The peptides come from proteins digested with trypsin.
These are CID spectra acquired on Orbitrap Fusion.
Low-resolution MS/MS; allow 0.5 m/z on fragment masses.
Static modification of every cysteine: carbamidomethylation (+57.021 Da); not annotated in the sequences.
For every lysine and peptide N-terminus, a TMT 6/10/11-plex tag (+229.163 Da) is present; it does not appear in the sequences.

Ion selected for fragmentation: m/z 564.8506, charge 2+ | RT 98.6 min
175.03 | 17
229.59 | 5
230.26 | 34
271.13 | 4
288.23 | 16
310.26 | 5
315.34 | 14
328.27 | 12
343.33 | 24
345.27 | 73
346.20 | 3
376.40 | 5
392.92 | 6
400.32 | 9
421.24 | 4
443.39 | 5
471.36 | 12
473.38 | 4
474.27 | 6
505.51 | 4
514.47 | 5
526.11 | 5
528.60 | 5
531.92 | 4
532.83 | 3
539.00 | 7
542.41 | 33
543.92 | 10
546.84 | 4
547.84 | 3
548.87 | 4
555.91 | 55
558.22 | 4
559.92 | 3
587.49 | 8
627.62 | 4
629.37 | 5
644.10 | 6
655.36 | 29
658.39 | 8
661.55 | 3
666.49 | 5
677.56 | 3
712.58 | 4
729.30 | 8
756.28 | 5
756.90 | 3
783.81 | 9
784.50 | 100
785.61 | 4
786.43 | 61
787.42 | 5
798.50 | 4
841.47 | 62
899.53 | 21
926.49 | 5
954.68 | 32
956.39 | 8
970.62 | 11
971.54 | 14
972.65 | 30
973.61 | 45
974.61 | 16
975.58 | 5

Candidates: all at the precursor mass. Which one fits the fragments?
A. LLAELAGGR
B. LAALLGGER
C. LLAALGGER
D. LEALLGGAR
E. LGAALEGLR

Option: E; peptide: LGAALEGLR. Compare the matched b and y ions: 5 for A, 5 for B, 4 for C, 5 for D and 16 for E.

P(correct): 0.99
Annotated peaks: 175.03 is y1, 271.13 is y2-NH3, 288.23 is y2, 315.34 is a1, 328.27 is y3-NH3, 343.33 is b1, 345.27 is y3, 400.32 is b2, 443.39 is a3, 471.36 is b3, 474.27 is y4, 542.41 is b4, 555.91 is precursor-H2O++, 587.49 is y5, 655.36 is b5, 658.39 is y6, 784.50 is b6, 785.61 is b6 isotope, 786.43 is y8, 787.42 is y8 isotope, 841.47 is b7, 954.68 is b8